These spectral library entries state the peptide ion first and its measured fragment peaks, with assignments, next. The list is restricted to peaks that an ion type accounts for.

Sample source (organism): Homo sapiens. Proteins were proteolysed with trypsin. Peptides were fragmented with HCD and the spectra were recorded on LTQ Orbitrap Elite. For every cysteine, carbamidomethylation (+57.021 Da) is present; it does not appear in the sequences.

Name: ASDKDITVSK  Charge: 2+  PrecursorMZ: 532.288
129.103 <100%> y1-H2O / 130.087 <30%> y1-NH3 / 131.082 <15%> a2 / 147.114 <40%> y1 / 159.077 <14%> b2 / 201.125 <11%> internal TV /
216.135 <24%> y2-H2O / 229.119 <8%> internal DI / 234.146 <80%> y2 / 244.130 <20%> internal DK / 312.157 <14%> internal DIT-H2O / 330.168 <13%> internal DIT /
333.215 <16%> y3 / 359.158 <12%> internal DKD / 434.263 <18%> y4 / 446.190 <12%> internal SDKD / 496.770 <9%> y9^2 / 499.216 <12%> b5-H2O /
517.227 <27%> b5 / 547.347 <12%> y5 / 630.311 <10%> b6 / 662.375 <24%> y6 / 713.352 <10%> b7-H2O / 731.358 <8%> b7 /
790.470 <7%> y7
Confidence in the match: firm

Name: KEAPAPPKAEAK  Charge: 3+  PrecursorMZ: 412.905
129.103 <100%> y1-H2O / 130.087 <23%> y1-NH3 / 141.103 <37%> internal AP-CO / 147.114 <31%> y1 / 169.098 <47%> internal AP / 173.093 <22%> internal EA-CO /
200.140 <11%> y2-H2O / 201.088 <16%> internal EA / 218.151 <50%> y2 / 226.156 <32%> internal PK / 240.135 <25%> b2-H2O / 241.119 <16%> b2-NH3 /
297.193 <13%> internal PKA / 311.173 <17%> b3-H2O / 312.156 <32%> b3-NH3 / 322.194 <14%> y6^2 / 323.209 <24%> internal PPK / 329.183 <64%> b3 /
347.195 <12%> y3 / 370.720 <51%> y7^2 / 400.221 <17%> y4-H2O / 418.231 <43%> y4 / 426.237 <39%> b4 / 469.279 <23%> a5 /
479.264 <12%> b5-H2O / 480.247 <31%> b5-NH3 / 497.274 <99%> b5 / 523.290 <24%> internal PPKAE / 546.327 <22%> y5 / 594.326 <20%> b6 /
643.380 <88%> y6 / 740.433 <60%> y7 / 811.474 <12%> y8
Confidence in the match: firm

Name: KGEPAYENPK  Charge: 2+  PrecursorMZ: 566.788
102.055 <18%> imm E / 129.103 <100%> y1-H2O / 130.087 <16%> y1-NH3 / 136.076 <35%> imm Y / 147.113 <27%> y1 / 168.114 <9%> b2-H2O /
169.098 <35%> b2-NH3 / 186.124 <19%> b2 / 226.157 <18%> y2-H2O / 244.166 <66%> y2 / 297.156 <15%> b3-H2O / 298.140 <13%> b3-NH3 /
315.167 <25%> b3 / 332.162 <15%> internal PAY / 341.183 <10%> y3-NH3 / 358.210 <26%> y3 / 461.204 <15%> internal EPAY / 575.247 <16%> internal PAYEN /
650.317 <15%> y5 / 721.350 <9%> y6 / 818.409 <26%> y7
Confidence in the match: firm

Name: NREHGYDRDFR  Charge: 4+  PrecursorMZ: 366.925
102.055 <8%> imm E / 110.072 <100%> imm H / 112.087 <12%> imm R-NH3 / 120.081 <50%> imm F / 136.076 <38%> imm Y / 158.093 <15%> y1-NH3 /
175.120 <71%> y1 / 254.126 <25%> b2-NH3 / 269.129 <14%> b4^2 / 271.152 <23%> b2 / 297.162 <18%> y4^2 / 305.162 <8%> y2-NH3 /
322.189 <80%> y2 / 372.200 <23%> a3 / 400.195 <24%> b3 / 437.220 <13%> y3 / 464.719 <37%> y7^2 / 691.318 <17%> y5-NH3
Confidence in the match: firm